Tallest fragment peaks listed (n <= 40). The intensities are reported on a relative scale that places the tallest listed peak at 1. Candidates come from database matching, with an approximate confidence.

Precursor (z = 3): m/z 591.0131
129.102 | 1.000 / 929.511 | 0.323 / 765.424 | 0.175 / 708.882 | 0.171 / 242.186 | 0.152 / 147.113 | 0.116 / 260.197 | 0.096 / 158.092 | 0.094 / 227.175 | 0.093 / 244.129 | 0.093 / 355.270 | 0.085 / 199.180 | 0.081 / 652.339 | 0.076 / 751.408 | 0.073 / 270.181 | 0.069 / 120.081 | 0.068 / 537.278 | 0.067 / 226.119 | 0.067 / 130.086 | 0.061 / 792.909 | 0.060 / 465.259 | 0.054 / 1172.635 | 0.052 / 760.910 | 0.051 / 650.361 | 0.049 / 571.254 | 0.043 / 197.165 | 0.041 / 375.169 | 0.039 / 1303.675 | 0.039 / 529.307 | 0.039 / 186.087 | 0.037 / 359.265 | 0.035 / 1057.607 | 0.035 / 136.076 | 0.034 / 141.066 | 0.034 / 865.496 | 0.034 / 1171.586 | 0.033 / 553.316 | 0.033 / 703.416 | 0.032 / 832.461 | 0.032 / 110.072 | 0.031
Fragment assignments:
147.113,y1 +K
260.197,y2 +L
359.265,y3 +V
703.416,y6 +MNV
832.461,y7 +E
929.511,y8 +P
465.259,y8 2+
1057.607,y9 +K
529.307,y9 2+
1172.635,y10 +D
1303.675,y11 +M
652.339,y11 2+
708.882,y12 2+ +L
765.424,y13 2+ +I
553.316,y14 3+ +K
242.186,b2 +LK
355.270,b3 +I
129.102,y1-H2O
130.086,y1-NH3
199.180,int IL-CO
227.175,int IL
244.129,int DK
375.169,int MDK
571.254,int PEMNV
Possible peptides:
* LKILMDKPEMNVVLK [secure, 99%]
PTMs: none
Error: +1.5 ppm
Cleavages seen: 12 of 14
Protein: Puromycin-sensitive aminopeptidase (NPEPPS, P55786)
Residues: 557-571
Species: Homo sapiens
Observed mass: 1770.017 Da
Order taken from the database: M10-V12

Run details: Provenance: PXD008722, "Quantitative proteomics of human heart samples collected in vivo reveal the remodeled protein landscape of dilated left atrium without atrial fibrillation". The sample derives from Homo sapiens. Sample conditions: material: right atrium biopsy; clinical group: mitral valve regurgitation; fraction: 5. Proteins were cut into peptides with trypsin. Spectra were acquired by HCD fragmentation; the instrument was Q Exactive.